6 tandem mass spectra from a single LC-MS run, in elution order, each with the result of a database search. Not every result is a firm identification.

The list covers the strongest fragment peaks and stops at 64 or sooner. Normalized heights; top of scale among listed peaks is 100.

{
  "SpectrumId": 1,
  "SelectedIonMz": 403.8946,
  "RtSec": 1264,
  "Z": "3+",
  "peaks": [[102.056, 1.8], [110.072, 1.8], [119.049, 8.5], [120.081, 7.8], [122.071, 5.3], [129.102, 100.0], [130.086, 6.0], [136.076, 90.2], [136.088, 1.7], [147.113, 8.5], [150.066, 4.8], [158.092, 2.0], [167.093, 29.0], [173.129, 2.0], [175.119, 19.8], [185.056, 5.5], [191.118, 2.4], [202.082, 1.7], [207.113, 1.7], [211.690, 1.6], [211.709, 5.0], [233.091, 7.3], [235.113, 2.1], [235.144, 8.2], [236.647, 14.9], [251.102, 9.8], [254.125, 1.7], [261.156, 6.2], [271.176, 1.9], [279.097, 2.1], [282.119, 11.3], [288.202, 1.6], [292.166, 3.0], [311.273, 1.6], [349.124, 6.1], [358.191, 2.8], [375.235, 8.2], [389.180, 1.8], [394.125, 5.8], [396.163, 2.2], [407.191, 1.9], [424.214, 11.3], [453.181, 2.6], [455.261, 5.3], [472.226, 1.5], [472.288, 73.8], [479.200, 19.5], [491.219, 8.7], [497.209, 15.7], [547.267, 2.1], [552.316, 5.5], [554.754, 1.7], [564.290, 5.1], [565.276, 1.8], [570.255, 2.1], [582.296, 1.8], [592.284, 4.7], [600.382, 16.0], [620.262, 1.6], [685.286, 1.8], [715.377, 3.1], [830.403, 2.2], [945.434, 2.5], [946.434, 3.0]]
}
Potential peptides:
1. [Carbamidomethyl]-HSNTIKPSIR: 45%
2. H[Carbamidomethyl]SNTIKPSIR: 30%
3. other: 25%
Explained peaks (top candidate): [(175.119, "y1"), (288.202, "y2"), (375.235, "y3"), (472.288, "y4"), (236.647, "y4 2+"), (600.382, "y5"), (282.119, "b2"), (396.163, "b3"), (497.209, "b4"), (158.092, "y1-NH3"), (271.176, "y2-NH3"), (455.261, "y4-NH3"), (479.200, "b4-H2O"), (592.284, "b5-H2O"), (167.093, "a1"), (254.125, "a2"), (110.072, "H immonium")]

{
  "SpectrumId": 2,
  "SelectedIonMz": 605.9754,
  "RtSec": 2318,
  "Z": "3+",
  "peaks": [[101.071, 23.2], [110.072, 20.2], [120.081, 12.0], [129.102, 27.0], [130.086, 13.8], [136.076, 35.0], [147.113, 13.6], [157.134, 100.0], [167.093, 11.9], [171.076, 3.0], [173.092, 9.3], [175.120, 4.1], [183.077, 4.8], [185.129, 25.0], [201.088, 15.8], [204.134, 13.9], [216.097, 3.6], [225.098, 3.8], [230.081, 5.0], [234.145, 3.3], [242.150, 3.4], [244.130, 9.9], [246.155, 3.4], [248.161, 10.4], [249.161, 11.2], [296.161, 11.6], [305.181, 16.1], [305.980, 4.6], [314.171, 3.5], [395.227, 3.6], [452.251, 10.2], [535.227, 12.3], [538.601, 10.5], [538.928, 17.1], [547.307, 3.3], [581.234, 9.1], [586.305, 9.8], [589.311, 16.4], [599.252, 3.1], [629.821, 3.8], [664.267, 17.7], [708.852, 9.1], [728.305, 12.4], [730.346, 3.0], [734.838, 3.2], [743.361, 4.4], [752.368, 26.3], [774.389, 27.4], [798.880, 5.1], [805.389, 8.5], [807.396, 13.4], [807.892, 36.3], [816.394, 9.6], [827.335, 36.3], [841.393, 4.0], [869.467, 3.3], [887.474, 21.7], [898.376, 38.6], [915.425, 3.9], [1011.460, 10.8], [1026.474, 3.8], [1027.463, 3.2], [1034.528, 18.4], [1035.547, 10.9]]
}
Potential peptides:
1. ALQSGTSHFLGQH[Carbamidomethyl]FTK: 65%
2. other: 35%
Explained peaks: [(147.113, "y1"), (248.161, "y2"), (395.227, "y3"), (589.311, "y4"), (774.389, "y6"), (887.474, "y7"), (586.305, "y9 2+"), (629.821, "y10 2+"), (708.852, "y12 2+"), (752.368, "y13 2+"), (816.394, "y14 2+"), (185.129, "b2"), (129.102, "y1-H2O"), (130.086, "y1-NH3"), (869.467, "y7-H2O"), (743.361, "y13-H2O 2+"), (807.396, "y14-H2O 2+"), (807.892, "y14-NH3 2+"), (296.161, "b3-NH3"), (157.134, "a2"), (216.097, "int QS"), (225.098, "int SH"), (242.150, "int LQ"), (101.071, "Q immonium"), (110.072, "H immonium"), (120.081, "F immonium")]

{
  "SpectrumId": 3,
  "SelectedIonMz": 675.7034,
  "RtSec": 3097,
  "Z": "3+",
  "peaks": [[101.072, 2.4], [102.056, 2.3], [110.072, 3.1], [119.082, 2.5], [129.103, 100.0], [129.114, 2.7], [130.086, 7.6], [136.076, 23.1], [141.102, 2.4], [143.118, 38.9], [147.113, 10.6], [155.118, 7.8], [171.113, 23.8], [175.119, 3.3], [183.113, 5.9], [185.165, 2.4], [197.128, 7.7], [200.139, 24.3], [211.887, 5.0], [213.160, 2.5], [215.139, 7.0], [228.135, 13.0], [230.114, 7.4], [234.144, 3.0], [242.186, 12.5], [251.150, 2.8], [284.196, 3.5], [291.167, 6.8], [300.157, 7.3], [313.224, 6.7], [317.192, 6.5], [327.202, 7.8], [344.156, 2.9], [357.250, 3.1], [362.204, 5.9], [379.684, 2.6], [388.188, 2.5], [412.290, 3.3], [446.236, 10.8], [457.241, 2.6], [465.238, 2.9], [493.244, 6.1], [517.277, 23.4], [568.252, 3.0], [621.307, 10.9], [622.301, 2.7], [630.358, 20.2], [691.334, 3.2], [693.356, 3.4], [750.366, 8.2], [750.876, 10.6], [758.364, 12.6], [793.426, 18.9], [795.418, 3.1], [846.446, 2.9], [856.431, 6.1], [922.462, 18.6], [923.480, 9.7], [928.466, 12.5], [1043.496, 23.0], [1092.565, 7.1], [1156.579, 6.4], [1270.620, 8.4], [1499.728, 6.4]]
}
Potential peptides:
1. LKAVITQNIDGLHQMAGSK as its M+1 isotope: 99%
Cleavages seen: 15 of 18; Order not shown by the fragments: L1-K2, T6-Q7, G11-L12
Explained peaks: [(147.113, "y1"), (234.144, "y2"), (291.167, "y3"), (362.204, "y4"), (493.244, "y5"), (621.307, "y6"), (758.364, "y7"), (379.684, "y7 2+"), (928.466, "y9"), (1043.496, "y10"), (1156.579, "y11"), (1270.620, "y12"), (1499.728, "y14"), (750.366, "y14 2+"), (242.186, "b2"), (313.224, "b3"), (412.290, "b4"), (129.103, "y1-H2O"), (130.086, "y1-NH3"), (691.334, "y13-NH3 2+"), (284.196, "int AVI"), (344.156, "int TQN"), (457.241, "int ITQN"), (101.072, "Q immonium"), (110.072, "H immonium")]

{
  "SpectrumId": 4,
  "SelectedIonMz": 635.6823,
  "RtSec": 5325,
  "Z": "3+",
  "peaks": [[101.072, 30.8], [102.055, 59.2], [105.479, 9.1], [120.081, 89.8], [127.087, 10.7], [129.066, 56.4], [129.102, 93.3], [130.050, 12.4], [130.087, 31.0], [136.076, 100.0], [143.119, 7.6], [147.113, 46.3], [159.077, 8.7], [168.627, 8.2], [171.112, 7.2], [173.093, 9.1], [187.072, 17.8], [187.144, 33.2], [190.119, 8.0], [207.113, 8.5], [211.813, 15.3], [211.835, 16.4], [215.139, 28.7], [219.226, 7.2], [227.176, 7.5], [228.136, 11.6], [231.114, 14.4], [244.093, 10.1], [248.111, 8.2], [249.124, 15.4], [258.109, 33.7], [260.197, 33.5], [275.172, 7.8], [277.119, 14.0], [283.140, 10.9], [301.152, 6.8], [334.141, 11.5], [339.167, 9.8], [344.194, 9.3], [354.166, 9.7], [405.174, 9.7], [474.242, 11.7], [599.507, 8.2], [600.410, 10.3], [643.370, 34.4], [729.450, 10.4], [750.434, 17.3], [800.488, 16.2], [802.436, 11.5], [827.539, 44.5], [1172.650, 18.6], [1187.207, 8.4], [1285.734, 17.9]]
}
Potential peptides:
1. AGEFTILEDKAVLQEIK as its M+1 isotope: 99%
Cleavages seen: 9 of 16; Order not shown by the fragments: A1-G2, T5-I6, E8-K10, V12-E15
Explained peaks: [(147.113, "y1"), (260.197, "y2"), (729.450, "y6"), (800.488, "y7"), (1172.650, "y10"), (1285.734, "y11"), (643.370, "y11 2+"), (750.434, "y13 2+"), (129.066, "b2"), (258.109, "b3"), (405.174, "b4"), (129.102, "y1-H2O"), (130.087, "y1-NH3"), (101.072, "a2"), (334.141, "int GEF"), (102.055, "E immonium"), (120.081, "F immonium")]

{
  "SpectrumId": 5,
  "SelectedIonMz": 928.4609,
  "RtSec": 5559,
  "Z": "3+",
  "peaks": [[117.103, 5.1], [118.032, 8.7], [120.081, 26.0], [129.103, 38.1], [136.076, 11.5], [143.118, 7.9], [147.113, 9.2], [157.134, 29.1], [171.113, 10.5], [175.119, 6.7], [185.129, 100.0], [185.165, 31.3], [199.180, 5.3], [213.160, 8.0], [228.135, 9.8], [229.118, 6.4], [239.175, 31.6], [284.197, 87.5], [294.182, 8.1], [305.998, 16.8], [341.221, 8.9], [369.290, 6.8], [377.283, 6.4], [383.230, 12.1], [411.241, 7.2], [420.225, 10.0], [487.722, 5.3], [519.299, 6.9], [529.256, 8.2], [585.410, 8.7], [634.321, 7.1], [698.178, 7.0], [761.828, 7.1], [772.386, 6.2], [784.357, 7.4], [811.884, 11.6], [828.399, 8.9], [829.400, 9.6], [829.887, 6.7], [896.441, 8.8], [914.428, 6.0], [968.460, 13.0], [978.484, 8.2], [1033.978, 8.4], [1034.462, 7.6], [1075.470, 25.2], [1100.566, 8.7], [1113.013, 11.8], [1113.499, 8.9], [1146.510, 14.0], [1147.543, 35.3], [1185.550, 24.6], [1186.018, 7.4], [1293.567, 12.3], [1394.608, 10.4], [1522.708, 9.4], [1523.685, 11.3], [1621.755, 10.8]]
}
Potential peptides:
1. LAVIGSGTM[Oxidation]GSGIVQTFASC[Carbamidomethyl]GHDVC[Carbamidomethyl]LK as its M+2 isotope: 90%
Cleavages seen: 15 of 26; Order not shown by the fragments: L1-A2, I4-M9, G10-S11, G12-I13, S19-C20, G21-H22, C25-L26
Explained peaks: [(147.113, "y1"), (420.225, "y3"), (519.299, "y4"), (634.321, "y5"), (828.399, "y7"), (1075.470, "y9"), (1146.510, "y10"), (1293.567, "y11"), (1394.608, "y12"), (1522.708, "y13"), (761.828, "y13 2+"), (1621.755, "y14"), (896.441, "y16 2+"), (968.460, "y18 2+"), (185.129, "b2"), (284.197, "b3"), (129.103, "y1-H2O"), (157.134, "a2"), (143.118, "int AV-CO"), (171.113, "int AV"), (185.165, "int VI-CO"), (213.160, "int VI"), (228.135, "int VQ"), (341.221, "int IVQ"), (120.081, "F immonium"), (829.400, "y7 isotope")]

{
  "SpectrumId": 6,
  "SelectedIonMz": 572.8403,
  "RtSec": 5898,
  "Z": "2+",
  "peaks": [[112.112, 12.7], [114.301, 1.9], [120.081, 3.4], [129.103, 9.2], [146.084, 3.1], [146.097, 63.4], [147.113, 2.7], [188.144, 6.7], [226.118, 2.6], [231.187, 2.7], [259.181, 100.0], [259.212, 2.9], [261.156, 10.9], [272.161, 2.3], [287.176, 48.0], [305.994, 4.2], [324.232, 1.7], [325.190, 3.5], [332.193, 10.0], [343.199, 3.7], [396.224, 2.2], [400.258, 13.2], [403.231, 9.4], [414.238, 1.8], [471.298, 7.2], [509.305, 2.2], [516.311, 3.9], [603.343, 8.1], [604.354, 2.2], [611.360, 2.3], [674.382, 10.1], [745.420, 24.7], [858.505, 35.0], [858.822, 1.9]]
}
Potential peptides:
1. [Delta:H(2)C(2)]-IFLAASLAANK: 85%
2. other: 15%
Cleavages seen: 9 of 10; Order not shown by the fragments: I1-F2
Explained peaks: [(147.113, "y1"), (261.156, "y2"), (332.193, "y3"), (403.231, "y4"), (516.311, "y5"), (603.343, "y6"), (674.382, "y7"), (745.420, "y8"), (858.505, "y9"), (287.176, "b2"), (400.258, "b3"), (471.298, "b4"), (129.103, "y1-H2O"), (611.360, "b6-H2O"), (112.112, "a1"), (259.181, "a2"), (272.161, "int ASL"), (343.199, "int LAAS"), (120.081, "F immonium")]

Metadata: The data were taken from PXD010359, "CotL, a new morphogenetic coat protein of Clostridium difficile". Sampled organism(s): Clostridioides difficile 630. Recorded for this sample: strain: 630; material: spores; extract: total spore proteins, urea 8 M. The digestion used trypsin. The instrument was Q Exactive HF, and the fragmentation method was HCD.